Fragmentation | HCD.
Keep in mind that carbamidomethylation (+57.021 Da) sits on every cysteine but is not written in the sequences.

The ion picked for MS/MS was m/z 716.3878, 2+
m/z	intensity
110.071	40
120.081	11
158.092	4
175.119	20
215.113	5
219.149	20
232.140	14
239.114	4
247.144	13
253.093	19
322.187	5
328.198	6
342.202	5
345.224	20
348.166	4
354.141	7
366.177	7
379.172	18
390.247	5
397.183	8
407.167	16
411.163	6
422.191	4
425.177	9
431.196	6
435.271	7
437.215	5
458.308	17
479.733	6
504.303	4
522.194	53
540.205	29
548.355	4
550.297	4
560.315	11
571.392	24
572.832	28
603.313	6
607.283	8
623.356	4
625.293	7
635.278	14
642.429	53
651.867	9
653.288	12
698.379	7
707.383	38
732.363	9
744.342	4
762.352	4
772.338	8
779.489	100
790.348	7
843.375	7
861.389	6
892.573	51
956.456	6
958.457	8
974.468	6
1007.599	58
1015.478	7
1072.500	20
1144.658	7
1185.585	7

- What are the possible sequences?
  EGTHDIHALILGR, confident, 99%

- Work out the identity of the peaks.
  175.119 y1
232.140 y2
345.224 y3
458.308 y4
571.392 y5
642.429 y6
779.489 y7
390.247 y7++
892.573 y8
1007.599 y9
504.303 y9++
1144.658 y10
572.832 y10++
623.356 y11++
651.867 y12++
425.177 b4
540.205 b5
653.288 b6
790.348 b7
861.389 b8
431.196 b8++
974.468 b9
158.092 y1-NH3
215.113 y2-NH3
328.198 y3-NH3
407.167 b4-H2O
522.194 b5-H2O
635.278 b6-H2O
772.338 b7-H2O
843.375 b8-H2O
422.191 b8-H2O++
956.456 b9-H2O
397.183 a4
625.293 a6
762.352 a7
707.383 parent-H2O++
239.114 internal TH
253.093 internal HD
322.187 internal IHA
354.141 internal THD
366.177 internal HDI
411.163 internal GTHD
435.271 internal IHAL
437.215 internal DIHA
110.071 imm(H)

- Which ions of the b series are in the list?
  b4, b5, b6, b7, b8 and b9.

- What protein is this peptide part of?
  Glutaryl-CoA dehydrogenase, mitochondrial (GCDH, Q92947), residues 414 to 426.

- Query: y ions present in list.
  y1, y2, y3, y4, y5, y6, y7, y8, y9, y10, y11 and y12.